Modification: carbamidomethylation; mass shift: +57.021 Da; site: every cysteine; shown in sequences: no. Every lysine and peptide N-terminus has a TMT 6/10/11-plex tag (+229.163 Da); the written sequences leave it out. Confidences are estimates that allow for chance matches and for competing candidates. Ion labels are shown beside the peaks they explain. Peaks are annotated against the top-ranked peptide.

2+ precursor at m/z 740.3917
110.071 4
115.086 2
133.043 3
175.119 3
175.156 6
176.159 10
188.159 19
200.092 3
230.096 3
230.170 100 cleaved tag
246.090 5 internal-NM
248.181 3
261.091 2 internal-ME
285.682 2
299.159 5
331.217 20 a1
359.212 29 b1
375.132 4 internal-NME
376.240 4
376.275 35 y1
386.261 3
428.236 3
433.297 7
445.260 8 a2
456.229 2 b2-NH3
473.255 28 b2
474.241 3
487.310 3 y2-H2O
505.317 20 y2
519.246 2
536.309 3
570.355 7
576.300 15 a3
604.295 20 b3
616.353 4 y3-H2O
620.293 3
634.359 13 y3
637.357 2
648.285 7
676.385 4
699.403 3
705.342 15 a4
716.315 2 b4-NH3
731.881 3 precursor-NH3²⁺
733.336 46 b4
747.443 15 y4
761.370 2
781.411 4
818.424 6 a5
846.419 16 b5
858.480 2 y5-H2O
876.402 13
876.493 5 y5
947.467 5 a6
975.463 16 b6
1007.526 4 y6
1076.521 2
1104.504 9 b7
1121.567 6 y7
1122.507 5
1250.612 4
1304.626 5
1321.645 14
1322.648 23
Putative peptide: ENMELEEK
Chance of being right: 0.99
Lower-ranked matches: nothing close
Formula: C57[13C]8H108N12[15N]2O22S | Mass error: -0.3 ppm | Intensity explained: 71% | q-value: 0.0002 | From protein: SWI/SNF-related matrix-associated actin-dependent regulator of chromatin subfamily A member 5 (SMARCA5, O60264) | Species: Homo sapiens | Precursor neutral mass: 1478.769 Da | Order not fixed by the main ion series: none

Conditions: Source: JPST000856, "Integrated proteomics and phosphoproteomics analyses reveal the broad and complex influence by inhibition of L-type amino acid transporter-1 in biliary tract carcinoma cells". Organism of origin: Homo sapiens. Experimental condition: strain: KKU-213; material: biliary tract cancer cells; extract: whole proteome. Protein digestion was performed with trypsin. Instrument | Q Exactive.